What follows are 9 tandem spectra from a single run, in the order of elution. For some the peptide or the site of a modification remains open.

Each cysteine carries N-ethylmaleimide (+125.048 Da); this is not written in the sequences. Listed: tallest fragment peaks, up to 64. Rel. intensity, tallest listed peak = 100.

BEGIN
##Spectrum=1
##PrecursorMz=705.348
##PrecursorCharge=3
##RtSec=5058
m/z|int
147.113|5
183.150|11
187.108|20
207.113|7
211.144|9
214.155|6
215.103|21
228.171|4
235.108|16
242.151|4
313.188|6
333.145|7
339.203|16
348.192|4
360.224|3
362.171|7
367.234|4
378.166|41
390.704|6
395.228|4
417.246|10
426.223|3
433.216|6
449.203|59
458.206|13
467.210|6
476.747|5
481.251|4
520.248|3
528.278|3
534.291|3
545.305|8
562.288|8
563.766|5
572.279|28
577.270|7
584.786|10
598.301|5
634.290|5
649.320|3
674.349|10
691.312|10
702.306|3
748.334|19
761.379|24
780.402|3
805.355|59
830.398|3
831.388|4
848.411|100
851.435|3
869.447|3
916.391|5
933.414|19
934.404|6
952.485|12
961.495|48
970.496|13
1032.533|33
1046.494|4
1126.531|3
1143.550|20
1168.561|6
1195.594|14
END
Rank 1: QIAVGGQGSATPLQGGGGGSGGGSR at M+1
Estimated probability: 0.99
Annotated peaks:
| m/z | ion |
|---|---|
| 433.22 | y5 |
| 520.25 | y6 |
| 577.27 | y7 |
| 634.29 | y8 |
| 691.31 | y9 |
| 748.33 | y10 |
| 805.36 | y11 |
| 933.41 | y12 |
| 467.21 | y12^2+ |
| 1046.49 | y13 |
| 1143.55 | y14 |
| 572.28 | y14^2+ |
| 242.15 | b2 |
| 313.19 | b3 |
| 869.45 | b10 |
| 970.50 | b11 |
| 916.39 | y12-NH3 |
| 458.21 | y12-H2O^2+ |
| 1126.53 | y14-NH3 |
| 563.77 | y14-NH3^2+ |
| 649.32 | y16-H2O^2+ |
| 395.23 | b4-NH3 |
| 780.40 | b9-H2O |
| 851.44 | b10-H2O |
| 952.49 | b11-H2O |
| 214.16 | a2 |
| 339.20 | internal PLQ |

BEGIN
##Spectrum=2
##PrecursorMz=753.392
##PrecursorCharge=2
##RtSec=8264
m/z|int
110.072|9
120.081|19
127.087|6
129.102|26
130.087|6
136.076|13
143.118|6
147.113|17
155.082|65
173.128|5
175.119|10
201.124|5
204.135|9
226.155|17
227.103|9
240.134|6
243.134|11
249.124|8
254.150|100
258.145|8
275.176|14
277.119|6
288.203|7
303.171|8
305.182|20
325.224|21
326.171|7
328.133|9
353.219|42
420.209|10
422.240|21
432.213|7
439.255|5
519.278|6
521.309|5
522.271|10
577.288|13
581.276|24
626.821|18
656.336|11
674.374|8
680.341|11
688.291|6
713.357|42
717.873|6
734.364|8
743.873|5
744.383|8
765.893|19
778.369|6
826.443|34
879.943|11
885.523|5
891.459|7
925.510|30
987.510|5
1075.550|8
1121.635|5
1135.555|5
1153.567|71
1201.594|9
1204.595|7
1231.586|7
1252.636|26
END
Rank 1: [Delta:H(2)C(2)]-AGVVCVLGHVDTGK
Estimated probability: 0.85
Annotated peaks:
| m/z | ion |
|---|---|
| 147.11 | y1 |
| 204.14 | y2 |
| 305.18 | y3 |
| 420.21 | y4 |
| 519.28 | y5 |
| 656.34 | y6 |
| 713.36 | y7 |
| 826.44 | y8 |
| 925.51 | y9 |
| 1153.57 | y10 |
| 577.29 | y10^2+ |
| 1252.64 | y11 |
| 626.82 | y11^2+ |
| 155.08 | b2 |
| 254.15 | b3 |
| 353.22 | b4 |
| 581.28 | b5 |
| 680.34 | b6 |
| 987.51 | b9 |
| 1201.59 | b11 |
| 129.10 | y1-H2O |
| 130.09 | y1-NH3 |
| 1135.56 | y10-H2O |
| 127.09 | a2 |
| 226.16 | a3 |
| 325.22 | a4 |
| 744.38 | precursor-H2O^2+ |
| 328.13 | internal VC |
| 110.07 | Imm-H |

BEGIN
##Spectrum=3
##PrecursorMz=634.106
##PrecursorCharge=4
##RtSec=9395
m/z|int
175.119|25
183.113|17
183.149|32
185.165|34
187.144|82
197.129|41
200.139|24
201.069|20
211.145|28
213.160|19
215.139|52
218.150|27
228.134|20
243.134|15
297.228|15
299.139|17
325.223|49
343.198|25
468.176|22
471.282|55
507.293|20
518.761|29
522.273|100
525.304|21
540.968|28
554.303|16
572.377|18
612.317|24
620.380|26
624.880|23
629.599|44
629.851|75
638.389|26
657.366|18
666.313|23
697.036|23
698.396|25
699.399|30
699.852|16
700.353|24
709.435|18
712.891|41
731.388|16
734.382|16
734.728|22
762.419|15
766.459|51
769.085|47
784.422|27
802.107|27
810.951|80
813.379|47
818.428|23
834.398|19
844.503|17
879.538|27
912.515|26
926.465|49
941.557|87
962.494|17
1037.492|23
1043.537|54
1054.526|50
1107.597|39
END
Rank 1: KVIEEGQKPVFGICLGHQLLAK at M+1
Estimated probability: 0.99
Annotated peaks:
| m/z | ion |
|---|---|
| 218.15 | y2 |
| 572.38 | y5 |
| 709.44 | y6 |
| 766.46 | y7 |
| 879.54 | y8 |
| 1107.60 | y9 |
| 554.30 | y9^2+ |
| 712.89 | y12^2+ |
| 762.42 | y13^2+ |
| 810.95 | y14^2+ |
| 540.97 | y14^3+ |
| 731.39 | y19^3+ |
| 769.09 | y20^3+ |
| 802.11 | y21^3+ |
| 784.42 | b7 |
| 912.52 | b8 |
| 697.04 | b18^3+ |
| 734.73 | b19^3+ |
| 200.14 | y2-H2O |
| 211.15 | b2-NH3 |
| 818.43 | b14-H2O^2+ |
| 629.60 | precursor-NH3^4+ |
| 325.22 | internal KPV |
| 629.85 | precursor-NH3^4+ isotope |

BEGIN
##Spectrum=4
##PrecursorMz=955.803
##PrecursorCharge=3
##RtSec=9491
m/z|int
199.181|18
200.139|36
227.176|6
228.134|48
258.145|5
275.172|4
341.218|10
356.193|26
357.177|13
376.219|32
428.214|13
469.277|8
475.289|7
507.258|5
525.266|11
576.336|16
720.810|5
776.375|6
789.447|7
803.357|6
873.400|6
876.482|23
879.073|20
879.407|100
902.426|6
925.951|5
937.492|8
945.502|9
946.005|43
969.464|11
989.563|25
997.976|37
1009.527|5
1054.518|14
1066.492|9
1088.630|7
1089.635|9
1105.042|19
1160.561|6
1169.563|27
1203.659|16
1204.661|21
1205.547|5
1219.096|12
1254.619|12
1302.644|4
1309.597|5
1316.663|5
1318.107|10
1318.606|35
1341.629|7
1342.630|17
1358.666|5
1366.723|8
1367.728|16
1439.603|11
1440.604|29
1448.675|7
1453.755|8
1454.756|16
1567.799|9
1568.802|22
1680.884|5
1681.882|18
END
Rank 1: NLEAVETLGSTSTICSDKTGTLTQNR at M+1
Estimated probability: 0.90
Annotated peaks:
| m/z | ion |
|---|---|
| 1448.68 | y12 |
| 925.95 | y16^2+ |
| 969.46 | y17^2+ |
| 997.98 | y18^2+ |
| 1054.52 | y19^2+ |
| 1105.04 | y20^2+ |
| 1169.56 | y21^2+ |
| 1219.10 | y22^2+ |
| 1254.62 | y23^2+ |
| 228.13 | b2 |
| 357.18 | b3 |
| 428.21 | b4 |
| 1160.56 | y21-H2O^2+ |
| 200.14 | a2 |
| 258.15 | internal LGS |

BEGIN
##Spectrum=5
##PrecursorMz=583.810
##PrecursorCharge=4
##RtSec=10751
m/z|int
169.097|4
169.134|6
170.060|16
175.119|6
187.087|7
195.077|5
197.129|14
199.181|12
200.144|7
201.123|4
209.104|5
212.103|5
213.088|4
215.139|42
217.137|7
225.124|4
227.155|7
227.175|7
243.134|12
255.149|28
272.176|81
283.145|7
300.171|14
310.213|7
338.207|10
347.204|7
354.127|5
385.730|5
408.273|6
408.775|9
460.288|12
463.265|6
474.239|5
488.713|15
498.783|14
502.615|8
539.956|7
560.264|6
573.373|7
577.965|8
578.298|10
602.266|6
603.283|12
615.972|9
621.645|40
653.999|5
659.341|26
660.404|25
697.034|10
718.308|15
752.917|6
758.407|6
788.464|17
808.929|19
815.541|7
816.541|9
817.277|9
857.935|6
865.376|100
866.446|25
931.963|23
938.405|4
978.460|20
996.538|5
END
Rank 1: ELLLMDTTFRDAHQSLLATR at M+1
Estimated probability: 0.99
Annotated peaks:
| m/z | ion |
|---|---|
| 175.12 | y1 |
| 347.20 | y3 |
| 460.29 | y4 |
| 573.37 | y5 |
| 660.40 | y6 |
| 788.46 | y7 |
| 463.27 | y8^2+ |
| 498.78 | y9^2+ |
| 758.41 | y13^2+ |
| 808.93 | y14^2+ |
| 866.45 | y15^2+ |
| 577.97 | y15^3+ |
| 931.96 | y16^2+ |
| 621.65 | y16^3+ |
| 659.34 | y17^3+ |
| 697.03 | y18^3+ |
| 243.13 | b2 |
| 385.73 | y7-H2O^2+ |
| 857.94 | y15-NH3^2+ |
| 225.12 | b2-H2O |
| 338.21 | b3-H2O |
| 215.14 | a2 |
| 578.30 | y15^3+ isotope |

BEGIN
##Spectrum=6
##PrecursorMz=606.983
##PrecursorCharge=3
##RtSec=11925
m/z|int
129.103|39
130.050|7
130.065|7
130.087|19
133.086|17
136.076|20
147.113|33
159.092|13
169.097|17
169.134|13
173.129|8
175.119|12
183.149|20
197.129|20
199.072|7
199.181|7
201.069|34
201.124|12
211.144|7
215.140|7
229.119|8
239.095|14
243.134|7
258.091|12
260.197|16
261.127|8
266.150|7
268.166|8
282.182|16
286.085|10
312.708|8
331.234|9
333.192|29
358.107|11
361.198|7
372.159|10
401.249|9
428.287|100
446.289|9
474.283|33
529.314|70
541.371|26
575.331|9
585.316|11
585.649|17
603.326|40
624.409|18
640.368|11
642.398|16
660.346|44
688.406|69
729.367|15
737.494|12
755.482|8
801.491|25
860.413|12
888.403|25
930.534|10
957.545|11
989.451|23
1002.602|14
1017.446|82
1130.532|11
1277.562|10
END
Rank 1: RFGLEGCEIM[Oxidation]IPALK at M+1
Estimated probability: 0.99
Annotated peaks:
| m/z | ion |
|---|---|
| 147.11 | y1 |
| 260.20 | y2 |
| 331.23 | y3 |
| 428.29 | y4 |
| 541.37 | y5 |
| 688.41 | y6 |
| 801.49 | y7 |
| 401.25 | y7^2+ |
| 930.53 | y8 |
| 729.37 | y12^2+ |
| 361.20 | b3 |
| 474.28 | b4 |
| 603.33 | b5 |
| 660.35 | b6 |
| 888.40 | b7 |
| 1017.45 | b8 |
| 1130.53 | b9 |
| 1277.56 | b10 |
| 129.10 | y1-H2O |
| 130.09 | y1-NH3 |
| 624.41 | y6-CH4SO |
| 737.49 | y7-CH4SO |
| 585.32 | b5-H2O |
| 446.29 | a4 |
| 575.33 | a5 |
| 860.41 | a7 |
| 989.45 | a8 |
| 169.10 | internal PA |
| 183.15 | internal IP-CO |
| 211.14 | internal IP |
| 215.14 | internal LE-CO |
| 243.13 | internal LE |
| 258.09 | internal GC-CO |
| 261.13 | internal IM[Oxidation] |
| 282.18 | internal IPA |
| 286.09 | internal GC |
| 358.11 | internal CE |

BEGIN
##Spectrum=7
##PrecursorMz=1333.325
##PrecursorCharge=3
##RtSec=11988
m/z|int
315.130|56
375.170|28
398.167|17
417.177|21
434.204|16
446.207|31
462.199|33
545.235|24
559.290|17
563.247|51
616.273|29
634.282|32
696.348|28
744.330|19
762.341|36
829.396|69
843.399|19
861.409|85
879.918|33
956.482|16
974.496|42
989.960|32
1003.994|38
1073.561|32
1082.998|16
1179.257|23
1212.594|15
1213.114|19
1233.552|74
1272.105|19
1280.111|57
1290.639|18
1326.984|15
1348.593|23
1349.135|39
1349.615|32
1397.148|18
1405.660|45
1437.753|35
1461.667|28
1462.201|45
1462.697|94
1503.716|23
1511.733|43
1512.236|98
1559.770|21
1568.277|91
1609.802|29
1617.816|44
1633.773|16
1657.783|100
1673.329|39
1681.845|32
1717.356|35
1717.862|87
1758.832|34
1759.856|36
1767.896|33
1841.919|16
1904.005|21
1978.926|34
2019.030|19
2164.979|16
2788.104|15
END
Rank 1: GAADFTAQVIVLNHPGQIANGYTPVLDCHTAHIACK at M+2
Estimated probability: 0.99
Annotated peaks:
| m/z | ion |
|---|---|
| 375.17 | y2 |
| 446.21 | y3 |
| 559.29 | y4 |
| 696.35 | y5 |
| 1233.55 | y9 |
| 1461.67 | y11 |
| 1657.78 | y13 |
| 829.40 | y13^2+ |
| 1758.83 | y14 |
| 879.92 | y14^2+ |
| 1978.93 | y16 |
| 989.96 | y16^2+ |
| 1280.11 | y22^2+ |
| 1405.66 | y24^2+ |
| 1462.20 | y25^2+ |
| 1511.73 | y26^2+ |
| 1568.28 | y27^2+ |
| 1617.82 | y28^2+ |
| 1681.85 | y29^2+ |
| 1717.36 | y30^2+ |
| 1767.90 | y31^2+ |
| 315.13 | b4 |
| 462.20 | b5 |
| 563.25 | b6 |
| 634.28 | b7 |
| 762.34 | b8 |
| 861.41 | b9 |
| 974.50 | b10 |
| 1073.56 | b11 |
| 1437.75 | b14 |
| 1904.01 | b19 |
| 1397.15 | y24-NH3^2+ |
| 1559.77 | y27-NH3^2+ |
| 1673.33 | y29-NH3^2+ |
| 545.24 | b6-H2O |
| 616.27 | b7-H2O |
| 744.33 | b8-H2O |
| 843.40 | b9-H2O |
| 956.48 | b10-H2O |
| 434.20 | a5 |
| 1326.98 | precursor-NH3^3+ |
| 1462.70 | y25^2+ isotope |
| 1512.24 | y26^2+ isotope |
| 1717.86 | y30^2+ isotope |

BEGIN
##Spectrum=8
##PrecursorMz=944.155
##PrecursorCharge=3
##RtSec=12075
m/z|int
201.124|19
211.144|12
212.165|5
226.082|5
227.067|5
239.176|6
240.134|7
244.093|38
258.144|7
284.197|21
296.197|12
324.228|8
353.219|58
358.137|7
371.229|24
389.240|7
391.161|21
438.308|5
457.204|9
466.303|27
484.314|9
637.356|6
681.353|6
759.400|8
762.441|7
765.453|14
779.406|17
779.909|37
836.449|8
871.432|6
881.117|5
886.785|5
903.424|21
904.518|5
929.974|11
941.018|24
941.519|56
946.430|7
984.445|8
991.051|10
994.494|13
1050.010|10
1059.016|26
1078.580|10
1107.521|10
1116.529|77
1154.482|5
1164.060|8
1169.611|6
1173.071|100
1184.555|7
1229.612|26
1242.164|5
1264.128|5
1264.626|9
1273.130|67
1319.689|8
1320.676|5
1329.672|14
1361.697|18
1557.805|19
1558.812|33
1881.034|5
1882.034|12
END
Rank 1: GIISILDEECLRPGEPTDKTFLEK at M+2
Estimated probability: 0.99
Annotated peaks:
| m/z | ion |
|---|---|
| 389.24 | y3 |
| 637.36 | y5 |
| 765.45 | y6 |
| 1078.58 | y9 |
| 1361.70 | y12 |
| 681.35 | y12^2+ |
| 759.40 | y13^2+ |
| 929.97 | y15^2+ |
| 994.49 | y16^2+ |
| 1059.02 | y17^2+ |
| 1116.53 | y18^2+ |
| 1173.07 | y19^2+ |
| 1229.61 | y20^2+ |
| 1273.13 | y21^2+ |
| 1329.67 | y22^2+ |
| 886.79 | y22^3+ |
| 284.20 | b3 |
| 371.23 | b4 |
| 484.31 | b5 |
| 258.14 | y2-H2O |
| 1050.01 | y17-H2O^2+ |
| 1107.52 | y18-H2O^2+ |
| 1164.06 | y19-H2O^2+ |
| 1264.13 | y21-H2O^2+ |
| 1320.68 | y22-H2O^2+ |
| 353.22 | b4-H2O |
| 466.30 | b5-H2O |
| 201.12 | internal IS |
| 1264.63 | y21-H2O^2+ isotope |

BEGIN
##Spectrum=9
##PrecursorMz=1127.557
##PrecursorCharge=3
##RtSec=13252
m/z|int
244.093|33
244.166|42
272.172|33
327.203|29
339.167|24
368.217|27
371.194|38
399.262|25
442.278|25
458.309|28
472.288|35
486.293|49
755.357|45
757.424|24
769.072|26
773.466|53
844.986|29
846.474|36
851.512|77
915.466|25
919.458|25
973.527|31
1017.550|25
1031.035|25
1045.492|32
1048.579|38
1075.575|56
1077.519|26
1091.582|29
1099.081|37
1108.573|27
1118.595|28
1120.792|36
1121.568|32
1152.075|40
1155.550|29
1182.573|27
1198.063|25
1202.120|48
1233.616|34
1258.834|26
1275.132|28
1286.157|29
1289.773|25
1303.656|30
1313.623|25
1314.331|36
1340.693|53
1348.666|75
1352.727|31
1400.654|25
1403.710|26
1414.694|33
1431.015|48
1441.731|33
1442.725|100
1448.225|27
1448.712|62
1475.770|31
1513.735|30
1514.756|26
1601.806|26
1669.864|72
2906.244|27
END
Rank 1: VVGDLAQ[Deamidated]FM[Oxidation]VQNDLTADQVLERAEELSFPK at M+1
Estimated probability: 0.80
Alternative assignments: VVGDLAQFM[Oxidation]VQNDLTADQVLERAEELSFPK at M+2 (0.05)
Annotated peaks, taking the likeliest candidate:
| m/z | ion |
|---|---|
| 244.17 | y2 |
| 973.53 | y17^2+ |
| 1031.04 | y18^2+ |
| 1152.08 | y20^2+ |
| 1275.13 | y22^2+ |
| 1348.67 | y23^2+ |
| 1448.71 | y25^2+ |
| 371.19 | b4 |
| 1077.52 | b10 |
| 1442.73 | b26-H2O^2+ |
| 1121.57 | precursor-NH3^3+ |

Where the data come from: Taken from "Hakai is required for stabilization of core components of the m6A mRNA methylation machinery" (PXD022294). The sample was sourced from Drosophila melanogaster. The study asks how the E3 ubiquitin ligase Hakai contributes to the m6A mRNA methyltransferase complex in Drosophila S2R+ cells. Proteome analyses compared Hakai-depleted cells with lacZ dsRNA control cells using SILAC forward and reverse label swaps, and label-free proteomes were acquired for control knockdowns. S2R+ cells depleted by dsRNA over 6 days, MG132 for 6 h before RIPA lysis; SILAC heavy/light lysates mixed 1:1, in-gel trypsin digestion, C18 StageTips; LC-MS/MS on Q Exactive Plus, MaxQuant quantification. The sample: strain: S2R+; material: cells; genotype: control knockdown (lacZ dsRNA). Protein digestion was performed with trypsin. MS instrument: Q Exactive Plus | fragmentation: HCD.